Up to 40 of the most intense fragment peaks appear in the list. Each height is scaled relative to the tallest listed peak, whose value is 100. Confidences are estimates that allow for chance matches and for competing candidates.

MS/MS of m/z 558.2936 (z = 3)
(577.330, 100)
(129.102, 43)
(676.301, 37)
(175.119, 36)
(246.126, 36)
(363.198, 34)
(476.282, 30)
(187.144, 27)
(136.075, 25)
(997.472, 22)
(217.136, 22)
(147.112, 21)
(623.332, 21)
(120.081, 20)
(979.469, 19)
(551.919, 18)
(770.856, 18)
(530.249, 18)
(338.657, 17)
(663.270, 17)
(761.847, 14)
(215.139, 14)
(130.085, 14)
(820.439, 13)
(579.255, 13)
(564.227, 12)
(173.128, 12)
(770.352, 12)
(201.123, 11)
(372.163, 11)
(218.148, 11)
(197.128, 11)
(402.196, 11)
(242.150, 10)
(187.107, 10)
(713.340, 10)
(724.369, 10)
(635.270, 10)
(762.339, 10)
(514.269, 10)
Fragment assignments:
175.12,y1
363.20,y3
476.28,y4
577.33,y5
623.33,b5
997.47,b9
979.47,b9-H2O
246.13,a2
Peptide matches:
* C(+57.02)ILHVTESGVTLTSR (0.99)
Chemical formula: C70H121N21O24S
Precursor mass error: -1.5 ppm
Explained intensity: 37%
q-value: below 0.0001
Species: Bacillus atrophaeus
Measured neutral mass: 1671.859 Da

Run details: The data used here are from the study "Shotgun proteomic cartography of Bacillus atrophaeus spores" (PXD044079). Sample origin: Bacillus atrophaeus ATCC 9372. Sample details: strain: ATCC 9372; material: spores; extract: SDS-PAGE single band, trypsin digest. Proteins were subjected to digestion with trypsin. Measured on Q Exactive HF.